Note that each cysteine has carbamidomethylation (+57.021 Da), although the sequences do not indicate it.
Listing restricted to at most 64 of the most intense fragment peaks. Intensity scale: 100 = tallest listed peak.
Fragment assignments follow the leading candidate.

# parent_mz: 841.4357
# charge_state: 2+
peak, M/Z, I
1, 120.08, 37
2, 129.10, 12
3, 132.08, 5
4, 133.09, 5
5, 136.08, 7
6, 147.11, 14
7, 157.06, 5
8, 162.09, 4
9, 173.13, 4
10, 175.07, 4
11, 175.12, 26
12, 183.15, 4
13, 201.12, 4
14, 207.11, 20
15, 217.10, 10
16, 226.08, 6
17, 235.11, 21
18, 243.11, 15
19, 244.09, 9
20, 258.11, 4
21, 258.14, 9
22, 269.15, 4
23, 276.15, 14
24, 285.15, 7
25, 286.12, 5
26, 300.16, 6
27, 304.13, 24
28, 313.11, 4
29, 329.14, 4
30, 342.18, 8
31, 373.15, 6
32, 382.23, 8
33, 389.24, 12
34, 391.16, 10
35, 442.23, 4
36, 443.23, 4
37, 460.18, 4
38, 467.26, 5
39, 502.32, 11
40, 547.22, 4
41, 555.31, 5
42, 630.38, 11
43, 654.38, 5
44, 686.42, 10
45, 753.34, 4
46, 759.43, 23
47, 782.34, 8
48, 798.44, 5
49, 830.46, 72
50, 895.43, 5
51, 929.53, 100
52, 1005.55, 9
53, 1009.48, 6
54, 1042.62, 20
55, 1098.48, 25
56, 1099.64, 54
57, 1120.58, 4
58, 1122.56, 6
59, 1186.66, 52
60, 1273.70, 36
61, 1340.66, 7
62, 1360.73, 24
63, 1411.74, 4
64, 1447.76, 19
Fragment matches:
929.53: y8
830.46: y7
1099.64: y10
1186.66: y11
120.08: F immonium
1273.70: y12
1360.73: y13
304.13: b3-H2O
759.43: y6
235.11: b2
1042.62: y9
207.11: a2
1447.76: y14
276.15: y2
147.11: y1
389.24: y3
129.10: y1-H2O
502.32: y4
630.38: y5
391.16: b4-H2O
217.10: b2-H2O
258.14: y2-H2O
300.16: int(VAE)
157.06: int(SS-H2O)
258.11: int(EQ)
175.07: int(SS)
442.23: int(AEQL)
753.34: b8
329.14: int(AEQ)
Best match: FSSSSSGIVAEQLIEK
Confidence: firm, 99%
Mass error: -0.1 ppm
Share of listed intensity explained: 72%
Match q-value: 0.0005
Neutral mass: 1680.857 Da

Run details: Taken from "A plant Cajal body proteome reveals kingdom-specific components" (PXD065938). Organism of origin: Nicotiana benthamiana. Sample conditions: material: leaf nuclear fractions and isolated Cajal bodies; extract: fluorescence-activated sorted nuclei and particles, crosslink reversed; method: label-free, Orbitrap Exploris 480, top20 HCD; pooled peak list. Peptides were produced with trypsin as the protease. Peaks come from MaxQuant's processed lists, in which most multiply charged fragments are given as 1+.